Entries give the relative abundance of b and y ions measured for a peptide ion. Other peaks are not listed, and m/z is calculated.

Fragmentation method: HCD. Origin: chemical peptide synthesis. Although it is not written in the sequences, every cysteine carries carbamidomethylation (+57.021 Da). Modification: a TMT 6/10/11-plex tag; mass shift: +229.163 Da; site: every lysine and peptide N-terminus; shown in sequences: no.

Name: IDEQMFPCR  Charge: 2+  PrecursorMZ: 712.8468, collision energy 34
175.119 (708) (y1)
335.150 (37) (y2)
343.254 (476) (b1)
432.202 (500) (y3)
458.281 (1000) (b2)
579.271 (232) (y4)
587.324 (378) (b3)
710.311 (171) (y5)
715.382 (768) (b4)
838.370 (293) (y6)
846.423 (756) (b5)
967.412 (622) (y7)
993.491 (573) (b6)
1082.439 (366) (y8)

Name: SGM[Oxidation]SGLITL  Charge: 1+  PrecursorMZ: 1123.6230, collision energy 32
233.150 (47) (y2)
317.202 (372) (b1)
346.234 (47) (y3)
374.224 (256) (b2)
521.259 (279) (b3)
608.291 (186) (b4)
665.313 (372) (b5)
750.407 (488) (y7)
778.397 (1000) (b6)
891.481 (744) (b7)
992.528 (256) (b8)

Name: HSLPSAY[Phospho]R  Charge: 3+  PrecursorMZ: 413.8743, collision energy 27
175.119 (30) (y1)
184.118 (30) (b1^2)
227.634 (150) (b2^2)
284.176 (50) (b3^2)
337.139 (1000) (y5^2)
367.229 (130) (b1)
418.149 (20) (y2)
454.261 (520) (b2)
489.186 (120) (y3)
567.345 (340) (b3)
576.218 (380) (y4)
673.271 (670) (y5)

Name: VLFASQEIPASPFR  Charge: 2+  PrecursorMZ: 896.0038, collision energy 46
175.119 (390) (y1)
322.187 (30) (y2)
329.239 (1000) (b1)
419.240 (190) (y3)
442.323 (610) (b2)
506.272 (70) (y4)
577.309 (30) (y5)
589.391 (360) (b3)
660.428 (230) (b4)
674.362 (200) (y6)
747.460 (120) (b5)
787.446 (120) (y7)
875.519 (80) (b6)
916.489 (20) (y8)
1004.561 (100) (b7)
1044.547 (10) (y9)
1131.579 (20) (y10)
1202.616 (30) (y11)
1349.685 (20) (y12)
1462.769 (20) (y13)

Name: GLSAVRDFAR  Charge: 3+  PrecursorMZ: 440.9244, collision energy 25
175.119 (490) (y1)
246.156 (50) (y2)
287.192 (30) (b1)
332.680 (30) (y5^2)
382.214 (30) (y6^2)
393.224 (510) (y3)
400.276 (80) (b2)
407.261 (190) (b6^2)
417.733 (30) (y7^2)
461.249 (30) (y8^2)
464.774 (930) (b7^2)
487.308 (210) (b3)
508.251 (330) (y4)
517.791 (30) (y9^2)
538.309 (330) (b8^2)
558.345 (630) (b4)
573.827 (1000) (b9^2)
657.413 (100) (b5)

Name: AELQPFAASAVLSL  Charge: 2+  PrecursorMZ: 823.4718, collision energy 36
132.102 (10) (y1)
219.134 (60) (y2)
332.218 (10) (y3)
430.250 (50) (b2)
543.334 (90) (b3)
671.393 (1000) (b4)
915.514 (110) (b6)
986.551 (90) (b7)
1057.588 (50) (b8)
1144.620 (30) (b9)
1215.657 (40) (b10)
1314.725 (20) (b11)

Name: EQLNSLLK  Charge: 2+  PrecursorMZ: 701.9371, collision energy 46
359.213 (1000) (b1)
376.276 (470) (y1)
487.271 (960) (b2)
489.360 (280) (y2)
600.355 (300) (b3)
602.444 (100) (y3)
689.476 (110) (y4)
714.398 (480) (b4)
801.430 (350) (b5)
803.519 (90) (y5)
914.514 (80) (b6)
916.603 (30) (y6)
1027.599 (40) (b7)

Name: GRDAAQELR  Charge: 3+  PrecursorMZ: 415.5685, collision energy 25
175.119 (310) (y1)
222.150 (30) (b2^2)
279.664 (200) (b3^2)
288.203 (570) (y2)
315.182 (30) (b4^2)
414.730 (120) (b6^2)
417.246 (60) (y3)
479.251 (1000) (b7^2)
479.757 (530) (y8^2)
535.793 (210) (b8^2)
545.304 (210) (y4)
616.341 (70) (y5)
687.378 (80) (y6)
802.405 (30) (y7)
957.495 (20) (b7)

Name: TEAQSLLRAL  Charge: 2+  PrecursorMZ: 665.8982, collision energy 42
132.102 (130) (y1)
203.139 (120) (y2)
331.218 (330) (b1)
359.240 (160) (y3)
460.260 (570) (b2)
472.324 (140) (y4)
531.298 (440) (b3)
564.832 (330) (b8^2)
585.408 (90) (y5)
659.356 (630) (b4)
672.440 (150) (y6)
746.388 (1000) (b5)
800.499 (120) (y7)
859.472 (480) (b6)
871.536 (370) (y8)
972.556 (160) (b7)
1000.579 (210) (y9)